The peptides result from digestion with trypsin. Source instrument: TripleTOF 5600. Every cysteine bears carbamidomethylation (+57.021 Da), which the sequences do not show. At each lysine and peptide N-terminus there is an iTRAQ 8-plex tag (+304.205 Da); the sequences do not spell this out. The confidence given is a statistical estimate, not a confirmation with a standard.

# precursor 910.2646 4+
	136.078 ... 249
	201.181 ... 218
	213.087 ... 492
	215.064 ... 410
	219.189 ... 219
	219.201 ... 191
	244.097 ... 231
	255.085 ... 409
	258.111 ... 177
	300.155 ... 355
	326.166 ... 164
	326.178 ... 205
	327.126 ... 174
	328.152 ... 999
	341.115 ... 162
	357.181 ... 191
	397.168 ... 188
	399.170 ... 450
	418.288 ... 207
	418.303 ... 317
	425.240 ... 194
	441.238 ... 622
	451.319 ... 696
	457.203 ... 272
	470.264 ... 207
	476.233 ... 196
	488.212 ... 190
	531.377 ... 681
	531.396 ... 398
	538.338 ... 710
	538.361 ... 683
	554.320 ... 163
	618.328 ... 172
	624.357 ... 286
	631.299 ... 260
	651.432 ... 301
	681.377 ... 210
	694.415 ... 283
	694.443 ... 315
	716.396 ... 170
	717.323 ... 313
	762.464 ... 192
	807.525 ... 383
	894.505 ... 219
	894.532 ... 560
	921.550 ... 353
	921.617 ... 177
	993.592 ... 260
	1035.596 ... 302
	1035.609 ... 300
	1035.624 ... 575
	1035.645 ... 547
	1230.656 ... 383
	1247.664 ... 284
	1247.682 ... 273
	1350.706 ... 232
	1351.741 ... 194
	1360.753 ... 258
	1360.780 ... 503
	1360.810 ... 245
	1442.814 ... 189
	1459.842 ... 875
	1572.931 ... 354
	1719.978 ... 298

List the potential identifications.
LIYLNNPDLVLFVGEALVGNDAVDQLSK 99%

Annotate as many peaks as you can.
136.08  imm Y
418.30  b1
425.24  int(PDLV)
451.32  y1
531.38  b2
651.43  y3
694.44  b3
716.40  y11-H2O++
762.46  y4-NH3
807.53  b4
894.53  y5
993.59  y6
1035.61  b6
1230.66  b8-NH3
1247.68  b8
1350.71  y10
1360.78  b9
1442.81  b10-NH3
1459.84  b10
1572.93  b11
1719.98  b12

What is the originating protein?
SRP54-type proteins GTP-binding domain-containing protein (Ahy_A01g001377, A0A445EN23), residues 539 to 566; the same sequence is also encoded elsewhere (other genes: 1).